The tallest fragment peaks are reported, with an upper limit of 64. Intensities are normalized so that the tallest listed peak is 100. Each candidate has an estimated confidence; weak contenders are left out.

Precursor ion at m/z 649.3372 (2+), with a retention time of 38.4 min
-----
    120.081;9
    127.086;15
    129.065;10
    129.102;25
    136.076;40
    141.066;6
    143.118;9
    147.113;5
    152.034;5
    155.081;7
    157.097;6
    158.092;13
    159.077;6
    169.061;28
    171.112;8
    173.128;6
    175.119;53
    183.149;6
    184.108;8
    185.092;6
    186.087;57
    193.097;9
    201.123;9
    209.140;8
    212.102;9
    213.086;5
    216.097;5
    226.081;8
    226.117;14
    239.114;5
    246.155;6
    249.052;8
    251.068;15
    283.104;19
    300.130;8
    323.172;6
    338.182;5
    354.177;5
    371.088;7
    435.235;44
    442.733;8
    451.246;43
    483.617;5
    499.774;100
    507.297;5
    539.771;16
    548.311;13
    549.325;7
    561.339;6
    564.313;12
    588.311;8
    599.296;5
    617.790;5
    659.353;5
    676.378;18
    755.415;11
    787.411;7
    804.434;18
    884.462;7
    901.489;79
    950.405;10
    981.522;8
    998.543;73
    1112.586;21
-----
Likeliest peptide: GQNPPQQLPYR
Certainty: 99%
Modified residues: none
Error: +1.8 ppm
Share of listed intensity explained: 70%
Cleavages seen: 8 of 10
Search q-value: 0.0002
Source protein: TPPC8 first Ig-like domain-containing protein (PTSG_05483, F2UBC4)
Protein positions: 874-884
Protein's organism: Salpingoeca rosetta
Stretches of unproven order: G1-Q2, Q7-L8
Ion assignments:
- imm. Y, 136.076
- a2, 158.092
- b2-NH3, 169.061
- y1, 175.119
- int(NP-CO), 184.108
- b2, 186.087
- int(NP), 212.102
- int(PQ), 226.117
- b3-NH3, 283.104
- b3, 300.130
- int(PPQ), 323.172
- y2, 338.182
- int(PQQ), 354.177
- y3, 435.235
- y7-NH3++, 442.733
- y7++, 451.246
- y8++, 499.774
- int(PPQQL), 564.313
- y5-NH3, 659.353
- y5, 676.378
- y6-NH3, 787.411
- y6, 804.434
- y7-NH3, 884.462
- y7, 901.489
- y8-NH3, 981.522
- y8, 998.543
- y9, 1112.586

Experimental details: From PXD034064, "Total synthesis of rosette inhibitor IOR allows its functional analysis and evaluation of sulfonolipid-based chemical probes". Protein digestion was performed with trypsin.